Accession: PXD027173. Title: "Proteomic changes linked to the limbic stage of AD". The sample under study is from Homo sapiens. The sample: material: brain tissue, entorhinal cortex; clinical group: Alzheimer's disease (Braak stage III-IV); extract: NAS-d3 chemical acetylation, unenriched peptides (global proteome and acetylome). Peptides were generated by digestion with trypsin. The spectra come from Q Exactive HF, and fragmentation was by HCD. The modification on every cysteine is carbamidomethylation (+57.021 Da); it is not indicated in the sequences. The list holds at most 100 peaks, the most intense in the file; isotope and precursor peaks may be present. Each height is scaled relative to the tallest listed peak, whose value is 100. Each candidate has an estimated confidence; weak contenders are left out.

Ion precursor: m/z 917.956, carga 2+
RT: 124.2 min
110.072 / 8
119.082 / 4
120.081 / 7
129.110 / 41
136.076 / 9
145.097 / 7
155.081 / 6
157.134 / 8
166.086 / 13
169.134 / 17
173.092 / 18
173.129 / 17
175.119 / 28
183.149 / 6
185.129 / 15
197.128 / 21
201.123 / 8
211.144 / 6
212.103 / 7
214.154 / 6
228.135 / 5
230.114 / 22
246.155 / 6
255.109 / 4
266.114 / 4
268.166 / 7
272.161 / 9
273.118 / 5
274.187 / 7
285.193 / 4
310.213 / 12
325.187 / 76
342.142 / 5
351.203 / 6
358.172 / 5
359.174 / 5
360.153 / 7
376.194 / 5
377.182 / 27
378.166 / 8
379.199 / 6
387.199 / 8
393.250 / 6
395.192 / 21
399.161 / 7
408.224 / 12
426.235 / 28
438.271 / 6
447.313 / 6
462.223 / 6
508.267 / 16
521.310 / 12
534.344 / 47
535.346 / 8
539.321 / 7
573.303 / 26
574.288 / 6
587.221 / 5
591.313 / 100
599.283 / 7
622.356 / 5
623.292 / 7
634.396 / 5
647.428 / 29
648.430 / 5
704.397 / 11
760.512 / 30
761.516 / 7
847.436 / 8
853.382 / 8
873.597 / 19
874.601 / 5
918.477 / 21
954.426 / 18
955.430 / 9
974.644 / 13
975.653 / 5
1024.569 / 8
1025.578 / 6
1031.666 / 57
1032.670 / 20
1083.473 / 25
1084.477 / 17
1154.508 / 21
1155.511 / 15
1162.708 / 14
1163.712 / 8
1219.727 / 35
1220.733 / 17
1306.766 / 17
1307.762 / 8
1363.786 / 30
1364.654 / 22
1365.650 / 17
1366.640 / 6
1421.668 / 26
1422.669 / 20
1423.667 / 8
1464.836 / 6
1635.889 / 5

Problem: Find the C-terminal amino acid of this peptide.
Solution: Arginine, symbol R.

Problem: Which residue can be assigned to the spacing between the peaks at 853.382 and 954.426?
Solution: A residue mass of 101.048, that of threonine (T), matches the observed gap of 101.044.

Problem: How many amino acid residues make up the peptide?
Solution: 16 residues.

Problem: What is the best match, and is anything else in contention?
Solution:
1) IATQGPLAETTEDFWR: 0.99

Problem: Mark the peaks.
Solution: {"120.081": "imm. F", "157.134": "a2", "175.119": "y1", "185.129": "b2", "268.166": "b3-18", "508.267": "y3", "623.292": "y4", "853.382": "y6", "954.426": "y7", "955.430": "y7 M+1", "1083.473": "y8", "1084.477": "y8 M+1", "1154.508": "y9", "1155.511": "y9 M+1", "1364.654": "y11", "1365.650": "y11 M+1", "1421.668": "y12", "1422.669": "y12 M+1", "1423.667": "y12 M+2"}

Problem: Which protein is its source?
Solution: Receptor-type tyrosine-protein phosphatase S (PTPRS, Q13332), residues 1751 to 1766; number of other genes with the same peptide: 1.

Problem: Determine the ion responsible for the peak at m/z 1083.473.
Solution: m/z 1083.473 is y8: the last 8 residues (ETTEDFWR), charge 1+.